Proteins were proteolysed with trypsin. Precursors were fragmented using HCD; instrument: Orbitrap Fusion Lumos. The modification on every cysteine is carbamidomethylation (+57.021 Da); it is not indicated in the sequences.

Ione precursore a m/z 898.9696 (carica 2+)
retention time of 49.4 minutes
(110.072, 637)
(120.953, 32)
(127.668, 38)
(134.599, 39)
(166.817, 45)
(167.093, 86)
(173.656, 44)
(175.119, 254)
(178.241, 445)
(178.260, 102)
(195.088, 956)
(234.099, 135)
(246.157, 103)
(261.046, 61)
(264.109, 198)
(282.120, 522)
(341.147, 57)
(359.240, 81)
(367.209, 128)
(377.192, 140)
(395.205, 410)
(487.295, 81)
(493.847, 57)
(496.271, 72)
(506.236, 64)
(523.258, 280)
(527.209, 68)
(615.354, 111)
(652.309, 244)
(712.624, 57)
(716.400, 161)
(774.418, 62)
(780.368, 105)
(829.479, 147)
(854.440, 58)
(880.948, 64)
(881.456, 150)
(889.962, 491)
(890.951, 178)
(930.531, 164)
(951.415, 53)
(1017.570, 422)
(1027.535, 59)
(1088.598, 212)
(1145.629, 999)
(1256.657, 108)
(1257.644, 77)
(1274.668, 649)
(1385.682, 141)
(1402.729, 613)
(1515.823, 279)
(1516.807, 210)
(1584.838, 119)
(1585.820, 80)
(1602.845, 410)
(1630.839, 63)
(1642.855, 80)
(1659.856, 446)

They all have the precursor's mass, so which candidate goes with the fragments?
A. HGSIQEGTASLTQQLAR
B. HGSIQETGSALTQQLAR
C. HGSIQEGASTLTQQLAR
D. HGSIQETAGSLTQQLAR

C: HGSIQEGASTLTQQLAR.

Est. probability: 99%
Interpreted peaks: {"y11": 1145.629, "b2": 195.088, "y12": 1274.668, "immonium H": 110.072, "y13": 1402.729, "b3": 282.120, "precursor-18(2+)": 889.962, "y16": 1659.856, "y9": 1017.570, "b4": 395.205, "y15": 1602.845, "b5": 523.258, "y14": 1515.823, "y1": 175.119, "b6": 652.309, "y10": 1088.598, "b3-18": 264.109, "y8": 930.531, "y6": 716.400, "y7": 829.479, "y13-17": 1385.682, "b4-18": 377.192, "a4": 367.209, "y15-18": 1584.838, "y5": 615.354, "y12-18": 1256.657, "b8": 780.368, "y2": 246.157, "a2": 167.093, "y3": 359.240, "y4": 487.295, "y15-17": 1585.820, "y16-17": 1642.855, "y12-17": 1257.644, "b5-17": 506.236, "b10-17": 951.415}